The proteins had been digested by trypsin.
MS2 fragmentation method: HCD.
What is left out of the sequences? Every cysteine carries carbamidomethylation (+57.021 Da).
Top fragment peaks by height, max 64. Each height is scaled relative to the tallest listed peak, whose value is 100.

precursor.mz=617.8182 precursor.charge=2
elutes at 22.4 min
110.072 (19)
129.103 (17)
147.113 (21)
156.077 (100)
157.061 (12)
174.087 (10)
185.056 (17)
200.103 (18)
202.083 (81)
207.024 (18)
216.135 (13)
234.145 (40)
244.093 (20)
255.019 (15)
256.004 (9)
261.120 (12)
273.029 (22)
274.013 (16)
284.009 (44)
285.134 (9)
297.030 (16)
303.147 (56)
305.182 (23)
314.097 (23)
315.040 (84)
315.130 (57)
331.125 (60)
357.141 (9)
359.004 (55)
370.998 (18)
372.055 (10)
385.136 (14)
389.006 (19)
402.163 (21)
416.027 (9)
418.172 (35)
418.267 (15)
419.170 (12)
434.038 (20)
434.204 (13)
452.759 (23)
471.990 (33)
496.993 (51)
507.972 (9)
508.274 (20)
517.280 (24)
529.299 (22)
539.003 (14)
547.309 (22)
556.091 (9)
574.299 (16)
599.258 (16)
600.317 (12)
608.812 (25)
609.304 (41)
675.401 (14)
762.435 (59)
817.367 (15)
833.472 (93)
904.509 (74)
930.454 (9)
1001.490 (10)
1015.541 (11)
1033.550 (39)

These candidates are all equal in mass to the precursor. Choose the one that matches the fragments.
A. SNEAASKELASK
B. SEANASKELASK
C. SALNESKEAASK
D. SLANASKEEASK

Choice A, SNEAASKELASK.

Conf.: very high
Fragment assignments:
mz,ion
129.103,y1-H2O
147.113,y1
174.087,a2
185.056,b2-NH3
202.083,b2
216.135,y2-H2O
234.145,y2
244.093,internal NE
305.182,y3
314.097,b3-NH3
315.130,internal NEA
331.125,b3
385.136,b4-NH3
402.163,b4
418.267,y4
452.759,y9^2
508.274,y10-H2O^2
517.280,y10^2
529.299,y5-H2O
547.309,y5
574.299,y11^2
608.812,prec-H2O^2
609.304,prec-NH3^2
675.401,y6
762.435,y7
817.367,b8
833.472,y8
904.509,y9
930.454,b9
1001.490,b10
1015.541,y10-H2O
1033.550,y10